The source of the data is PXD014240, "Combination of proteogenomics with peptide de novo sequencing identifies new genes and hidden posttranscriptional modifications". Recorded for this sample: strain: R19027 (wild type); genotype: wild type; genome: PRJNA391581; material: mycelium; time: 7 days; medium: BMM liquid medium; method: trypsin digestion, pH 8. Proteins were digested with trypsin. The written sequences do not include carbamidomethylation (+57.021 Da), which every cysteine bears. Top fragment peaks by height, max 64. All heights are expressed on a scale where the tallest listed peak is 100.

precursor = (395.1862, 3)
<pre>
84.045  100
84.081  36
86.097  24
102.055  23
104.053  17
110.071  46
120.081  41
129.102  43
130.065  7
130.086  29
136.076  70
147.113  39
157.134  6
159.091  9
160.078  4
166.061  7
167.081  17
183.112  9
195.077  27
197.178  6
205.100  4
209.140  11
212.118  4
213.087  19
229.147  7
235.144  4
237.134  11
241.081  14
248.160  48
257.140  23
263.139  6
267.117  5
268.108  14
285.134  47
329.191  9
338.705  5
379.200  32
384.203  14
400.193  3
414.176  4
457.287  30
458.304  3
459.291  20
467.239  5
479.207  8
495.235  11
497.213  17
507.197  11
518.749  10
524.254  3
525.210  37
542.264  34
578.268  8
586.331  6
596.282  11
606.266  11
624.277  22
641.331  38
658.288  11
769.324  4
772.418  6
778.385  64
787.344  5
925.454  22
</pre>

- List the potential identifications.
  EEFHVYMTK (almost certain, 99%)

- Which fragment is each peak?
  84.045 [imm(E-H2O)], 84.081 [imm(K-NH3)], 102.055 [a1], 104.053 [imm(M)], 110.071 [imm(H)], 120.081 [imm(F)], 129.102 [y1-H2O], 130.086 [y1-NH3], 136.076 [imm(Y)], 147.113 [y1], 209.140 [HV-CO internal], 235.144 [VY-CO internal], 237.134 [HV internal], 241.081 [b2-H2O], 248.160 [y2], 257.140 [FH-CO internal], 263.139 [VY internal], 285.134 [FH internal], 379.200 [y3], 384.203 [FHV internal], 414.176 [EFH internal], 518.749 [y8-H2O++], 524.254 [y4-H2O], 525.210 [b4-H2O], 542.264 [y4], 624.277 [b5-H2O], 641.331 [y5], 778.385 [y6], 787.344 [b6-H2O], 925.454 [y7]

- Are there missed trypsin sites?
  None.

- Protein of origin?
  Aspartate aminotransferase (SMACR_01203, A0A8S8ZXZ0), residues 444 to 452.

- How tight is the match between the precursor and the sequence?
  -1.0 ppm, based on a calculated m/z of 395.1866.

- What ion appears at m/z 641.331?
  m/z 641.331 is assigned as y5, that is, the last 5 residues (VYMTK), charge 1+.